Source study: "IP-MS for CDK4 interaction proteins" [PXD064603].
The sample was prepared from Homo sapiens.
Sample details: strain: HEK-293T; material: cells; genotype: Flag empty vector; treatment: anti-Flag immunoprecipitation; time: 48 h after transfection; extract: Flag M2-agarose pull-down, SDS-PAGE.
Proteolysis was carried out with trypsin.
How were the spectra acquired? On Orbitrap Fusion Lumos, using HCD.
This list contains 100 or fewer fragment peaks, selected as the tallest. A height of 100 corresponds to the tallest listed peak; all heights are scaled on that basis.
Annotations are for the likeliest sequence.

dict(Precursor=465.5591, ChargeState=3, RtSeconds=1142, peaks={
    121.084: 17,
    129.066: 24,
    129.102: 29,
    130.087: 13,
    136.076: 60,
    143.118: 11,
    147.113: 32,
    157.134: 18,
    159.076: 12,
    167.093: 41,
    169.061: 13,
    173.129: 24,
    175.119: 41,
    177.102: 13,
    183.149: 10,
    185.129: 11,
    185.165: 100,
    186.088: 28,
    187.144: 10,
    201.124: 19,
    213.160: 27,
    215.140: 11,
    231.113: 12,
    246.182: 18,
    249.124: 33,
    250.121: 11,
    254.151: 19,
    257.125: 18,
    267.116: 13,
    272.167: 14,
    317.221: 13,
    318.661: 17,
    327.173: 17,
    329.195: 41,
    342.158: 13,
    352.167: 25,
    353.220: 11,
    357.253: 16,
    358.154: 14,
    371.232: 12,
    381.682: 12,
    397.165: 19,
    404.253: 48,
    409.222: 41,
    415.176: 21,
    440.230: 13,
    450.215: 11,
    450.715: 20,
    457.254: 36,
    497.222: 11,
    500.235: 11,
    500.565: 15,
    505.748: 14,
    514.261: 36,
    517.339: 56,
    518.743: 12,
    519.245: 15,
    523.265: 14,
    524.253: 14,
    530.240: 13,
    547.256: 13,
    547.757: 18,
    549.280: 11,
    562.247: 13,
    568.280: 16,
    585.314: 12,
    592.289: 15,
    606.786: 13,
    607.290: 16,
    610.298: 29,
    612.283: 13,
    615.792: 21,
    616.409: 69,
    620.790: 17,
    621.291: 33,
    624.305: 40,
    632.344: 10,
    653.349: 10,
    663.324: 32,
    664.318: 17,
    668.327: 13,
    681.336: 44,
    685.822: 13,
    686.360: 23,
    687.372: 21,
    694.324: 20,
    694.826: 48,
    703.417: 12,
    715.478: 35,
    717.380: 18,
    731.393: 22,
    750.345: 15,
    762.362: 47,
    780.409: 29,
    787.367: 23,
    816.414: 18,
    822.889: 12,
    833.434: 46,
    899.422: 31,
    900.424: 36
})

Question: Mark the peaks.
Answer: 175.119: y1 +R, 329.195: y3 +GP, 457.254: y4 +Q, 585.314: y5 +Q, 686.360: y6 +T, 833.434: y7 +F, 514.261: y8(2+) +H[Carbamidomethyl], 624.305: y10(2+) +GY, 562.247: b4, 440.230: y4-NH3, 568.280: y5-NH3, 816.414: y7-NH3, 505.748: y8-NH3(2+), 615.792: y10-NH3(2+), 177.102: a2, 415.176: int(GYH[Carbamidomethyl]), 136.076: Y immonium

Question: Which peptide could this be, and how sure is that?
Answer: FGYH[Carbamidomethyl]FTQQGPR
Certainty: strong

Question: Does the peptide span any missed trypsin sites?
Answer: No missed cleavages.

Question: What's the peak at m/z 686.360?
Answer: m/z 686.360, ion y6, the last 6 residues (TQQGPR), charge 1+.

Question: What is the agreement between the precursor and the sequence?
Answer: Theoretical m/z 465.5582; mass error +2.0 ppm.

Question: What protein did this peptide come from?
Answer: Tropomodulin-1 (TMOD1, P28289), residues 315 to 325 (shared; other genes: 1).